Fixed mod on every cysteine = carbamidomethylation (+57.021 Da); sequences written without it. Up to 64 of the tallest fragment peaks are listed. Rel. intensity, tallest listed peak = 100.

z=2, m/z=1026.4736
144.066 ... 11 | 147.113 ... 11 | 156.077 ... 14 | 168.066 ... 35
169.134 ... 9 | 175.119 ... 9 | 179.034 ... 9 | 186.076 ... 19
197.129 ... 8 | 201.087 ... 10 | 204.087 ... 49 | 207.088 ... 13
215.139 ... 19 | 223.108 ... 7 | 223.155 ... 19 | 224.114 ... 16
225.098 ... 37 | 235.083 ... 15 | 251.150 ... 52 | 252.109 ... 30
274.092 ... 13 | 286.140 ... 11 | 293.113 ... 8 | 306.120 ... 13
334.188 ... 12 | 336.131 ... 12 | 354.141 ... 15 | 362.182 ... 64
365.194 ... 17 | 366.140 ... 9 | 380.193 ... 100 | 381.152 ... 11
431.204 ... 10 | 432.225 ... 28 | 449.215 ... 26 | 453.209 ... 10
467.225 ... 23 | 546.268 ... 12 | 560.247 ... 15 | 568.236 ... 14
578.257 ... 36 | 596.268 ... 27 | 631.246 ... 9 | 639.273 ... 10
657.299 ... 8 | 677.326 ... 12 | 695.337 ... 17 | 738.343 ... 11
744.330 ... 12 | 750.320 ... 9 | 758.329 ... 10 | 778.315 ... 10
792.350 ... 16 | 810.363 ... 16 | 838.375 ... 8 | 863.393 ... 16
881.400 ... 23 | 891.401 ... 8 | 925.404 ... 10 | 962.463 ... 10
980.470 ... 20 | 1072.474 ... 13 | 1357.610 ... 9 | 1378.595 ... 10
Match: ELHSEVDAVFSYENHLY (prob. 99%)
Formula: C93H130N22O31; Precursor mass error: +2.6 ppm; Bonds covered: 11 of 16; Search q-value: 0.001; Neutral mass: 2050.933 Da; Termini: one end was not made by the enzyme; Residues whose order the peaks leave open: E1-H3, Y12-E13, H15-Y17
Fragment assignments: 207.088 is internal HS-H2O, 215.139 is a2, 223.155 is internal LH-CO, 224.114 is internal NH-CO, 225.098 is internal HS, 251.150 is internal LH, 252.109 is internal NH, 286.140 is internal VDA, 293.113 is internal YE, 336.131 is internal HSE-H2O, 354.141 is internal HSE, 362.182 is b3-H2O, 365.194 is internal NHL, 380.193 is b3, 381.152 is internal ENH, 432.225 is y3, 449.215 is b4-H2O, 453.209 is internal HSEV, 467.225 is b4, 546.268 is y4, 578.257 is b5-H2O, 596.268 is b5, 657.299 is y5-H2O, 677.326 is b6-H2O, 695.337 is b6, 792.350 is b7-H2O, 810.363 is b7, 838.375 is y6, 863.393 is b8-H2O, 881.400 is b8, 925.404 is y7, 962.463 is b9-H2O, 980.470 is b9, 1072.474 is y8, 1357.610 is y11

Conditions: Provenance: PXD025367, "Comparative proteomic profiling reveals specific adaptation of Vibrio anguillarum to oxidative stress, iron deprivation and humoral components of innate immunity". The sample: organism: Vibrio anguillarum. Enzyme: trypsin. Run on Q Exactive, fragmented with HCD.